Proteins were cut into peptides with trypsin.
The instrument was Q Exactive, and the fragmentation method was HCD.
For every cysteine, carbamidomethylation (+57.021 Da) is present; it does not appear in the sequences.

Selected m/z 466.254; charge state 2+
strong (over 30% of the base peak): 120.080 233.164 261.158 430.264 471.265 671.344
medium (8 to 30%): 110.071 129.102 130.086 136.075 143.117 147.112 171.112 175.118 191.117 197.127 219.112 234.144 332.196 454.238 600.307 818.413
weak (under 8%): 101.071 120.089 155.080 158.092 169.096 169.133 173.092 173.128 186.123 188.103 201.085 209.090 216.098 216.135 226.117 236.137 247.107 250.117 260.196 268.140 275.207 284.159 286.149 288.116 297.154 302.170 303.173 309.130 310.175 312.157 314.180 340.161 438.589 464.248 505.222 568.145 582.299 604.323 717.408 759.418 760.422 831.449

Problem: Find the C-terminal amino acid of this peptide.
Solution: That is arginine (R).

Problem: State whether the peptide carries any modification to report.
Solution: No.

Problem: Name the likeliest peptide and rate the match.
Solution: IFAEPAQR, firm

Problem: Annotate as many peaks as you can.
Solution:
120.080 → immonium F
671.344 → y6
471.265 → y4
233.164 → a2
261.158 → b2
818.413 → y7
175.118 → y1
454.238 → y4-17
600.307 → y5
219.112 → int FA
191.117 → int FA-28
332.196 → b3
286.149 → y2-17
297.154 → int PAQ
158.092 → y1-17
201.085 → int AE
236.137 → y4^2+
101.071 → immonium Q
173.092 → int AE-28
303.173 → y2
169.096 → int PA
582.299 → y5-18